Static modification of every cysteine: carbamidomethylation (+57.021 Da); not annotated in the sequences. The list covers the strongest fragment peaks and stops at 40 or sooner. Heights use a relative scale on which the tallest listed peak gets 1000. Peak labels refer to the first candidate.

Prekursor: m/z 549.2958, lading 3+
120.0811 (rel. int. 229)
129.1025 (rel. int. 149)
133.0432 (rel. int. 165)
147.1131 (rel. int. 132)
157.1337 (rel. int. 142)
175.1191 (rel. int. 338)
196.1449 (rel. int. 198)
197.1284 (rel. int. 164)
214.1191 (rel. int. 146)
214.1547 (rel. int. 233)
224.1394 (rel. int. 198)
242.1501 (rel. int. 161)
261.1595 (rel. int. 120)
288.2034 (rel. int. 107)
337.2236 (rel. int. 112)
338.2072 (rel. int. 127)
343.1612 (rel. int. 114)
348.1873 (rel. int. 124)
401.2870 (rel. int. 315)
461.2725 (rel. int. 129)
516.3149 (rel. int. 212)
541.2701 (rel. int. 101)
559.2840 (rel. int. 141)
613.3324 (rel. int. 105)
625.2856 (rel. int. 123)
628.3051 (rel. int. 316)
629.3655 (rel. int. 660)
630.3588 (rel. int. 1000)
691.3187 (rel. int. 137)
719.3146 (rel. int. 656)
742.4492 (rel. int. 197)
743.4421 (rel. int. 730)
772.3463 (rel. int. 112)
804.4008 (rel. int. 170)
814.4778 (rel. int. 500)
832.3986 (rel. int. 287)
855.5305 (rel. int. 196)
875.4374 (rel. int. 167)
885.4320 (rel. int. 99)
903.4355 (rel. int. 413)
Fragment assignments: 175.1191 (y1 +R) | 288.2034 (y2 +L) | 401.2870 (y3 +L) | 516.3149 (y4 +D) | 630.3588 (y5 +N) | 743.4421 (y6 +L) | 814.4778 (y7 +A) | 559.2840 (b5) | 719.3146 (b6 +C) | 832.3986 (b7 +L) | 903.4355 (b8 +A) | 613.3324 (y5-NH3) | 120.0811 (b2-NH3²⁺) | 541.2701 (b5-H2O) | 885.4320 (b8-H2O) | 691.3187 (a6) | 804.4008 (a7) | 875.4374 (a8) | 343.1612 (internal LND) | 133.0432 (Imm-C(cam))
Putative peptide: VRESSCLALNDLLR 99%
Mods: only the fixed ones
Formula: C68H120N22O23S
Calculated monoisotopic mass: 1644.8617 Da
Mass error: +2.3 ppm
Matched intensity: 62%
Bonds covered: 9 of 13
Protein match: Proteasome adapter and scaffold protein ECM29 (ECPAS, Q5VYK3)
Location: 1178-1191
Taxon: Homo sapiens
Observed mass: 1644.866 Da

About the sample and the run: Species: Homo sapiens. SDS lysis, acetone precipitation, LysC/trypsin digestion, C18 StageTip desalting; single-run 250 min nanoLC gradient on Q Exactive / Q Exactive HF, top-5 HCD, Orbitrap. The sample: material: cell line; strain: HEYA8. Digest: trypsin. Fragmentation: HCD.